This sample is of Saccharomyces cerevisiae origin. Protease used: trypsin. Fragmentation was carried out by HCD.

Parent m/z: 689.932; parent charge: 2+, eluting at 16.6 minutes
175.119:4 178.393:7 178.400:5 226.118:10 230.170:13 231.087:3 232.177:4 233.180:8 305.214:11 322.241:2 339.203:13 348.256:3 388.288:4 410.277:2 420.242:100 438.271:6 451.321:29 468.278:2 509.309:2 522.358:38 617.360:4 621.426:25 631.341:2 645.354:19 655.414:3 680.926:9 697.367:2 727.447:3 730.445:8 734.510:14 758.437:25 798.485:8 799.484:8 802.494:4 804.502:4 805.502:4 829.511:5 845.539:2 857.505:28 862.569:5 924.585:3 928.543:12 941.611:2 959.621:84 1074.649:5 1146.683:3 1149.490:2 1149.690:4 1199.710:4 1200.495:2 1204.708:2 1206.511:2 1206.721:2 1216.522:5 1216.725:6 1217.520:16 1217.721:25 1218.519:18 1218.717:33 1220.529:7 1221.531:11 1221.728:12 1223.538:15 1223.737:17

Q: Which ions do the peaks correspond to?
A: y(1) +K[TMTpro] = 451.321, y(2) +A = 522.358, y(3) +V = 621.426, y(4) +L = 734.510, y(5) +Q = 862.569, y(6) +P = 959.621, b(1) +[TMTpro]-D = 420.242, b(3) +PQ = 645.354, b(4) +L = 758.437, b(5) +V = 857.505, b(6) +A = 928.543, y(5)-NH3 = 845.539, a(3) = 617.360, a(4) = 730.445, a(5) = 829.511, precursor-H2O++ = 680.926, int PQ = 226.118, int PQL = 339.203, int PQLV = 438.271, int PQLVA = 509.309, intact tag = 305.214

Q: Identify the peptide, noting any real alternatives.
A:
* [TMTpro]-DPQLVAK[TMTpro] (confidence 0.99)

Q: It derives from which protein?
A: Protein ATP12, mitochondrial (ATP12, P22135), residues 137 to 143; number of other genes with the same peptide: 1.